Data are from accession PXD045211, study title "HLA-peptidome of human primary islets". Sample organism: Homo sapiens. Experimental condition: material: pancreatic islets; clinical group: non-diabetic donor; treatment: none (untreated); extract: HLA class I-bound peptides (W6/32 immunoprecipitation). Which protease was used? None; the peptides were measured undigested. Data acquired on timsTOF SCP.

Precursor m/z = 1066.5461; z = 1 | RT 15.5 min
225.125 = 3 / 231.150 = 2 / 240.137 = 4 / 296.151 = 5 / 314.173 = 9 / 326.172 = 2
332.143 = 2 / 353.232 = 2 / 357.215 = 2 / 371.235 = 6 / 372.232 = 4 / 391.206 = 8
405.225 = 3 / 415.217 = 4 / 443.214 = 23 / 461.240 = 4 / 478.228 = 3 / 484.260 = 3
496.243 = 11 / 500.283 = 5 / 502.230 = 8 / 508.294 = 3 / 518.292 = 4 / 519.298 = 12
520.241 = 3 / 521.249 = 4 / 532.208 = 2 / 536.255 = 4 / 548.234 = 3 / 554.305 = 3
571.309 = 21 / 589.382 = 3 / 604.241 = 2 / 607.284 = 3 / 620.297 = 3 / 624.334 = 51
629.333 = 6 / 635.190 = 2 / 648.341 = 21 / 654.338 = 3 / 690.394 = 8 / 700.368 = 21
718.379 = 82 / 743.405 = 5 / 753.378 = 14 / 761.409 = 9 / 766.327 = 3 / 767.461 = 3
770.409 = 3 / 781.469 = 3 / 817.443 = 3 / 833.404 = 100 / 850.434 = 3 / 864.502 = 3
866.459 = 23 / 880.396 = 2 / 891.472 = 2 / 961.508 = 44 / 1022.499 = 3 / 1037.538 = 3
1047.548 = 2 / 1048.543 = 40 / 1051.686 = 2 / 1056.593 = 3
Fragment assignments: y4 = 496.243, y5 = 624.334, y6 = 753.378, y7 = 866.459, b3 = 314.173, b4 = 443.214, b5 = 571.309, b6 = 718.379, b7 = 833.404, b8 = 961.508, y4-H2O = 478.228, b6-H2O = 700.368, a4 = 415.217, prec-H2O = 1048.543, int(IEK) = 371.235, int(IEKF) = 518.292, int(KFDK) = 519.298, int(EKFD) = 520.241
Assignment: AEIEKFDKS (0.99)
Modifications: none
Theoretical neutral mass: 1065.5342 Da
Precursor error: +4.3 ppm
Share of listed intensity explained: 72%
Bonds covered: 7 of 8
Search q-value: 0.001
Observed mass: 1065.539 Da
Residues whose order the peaks leave open: A1-E2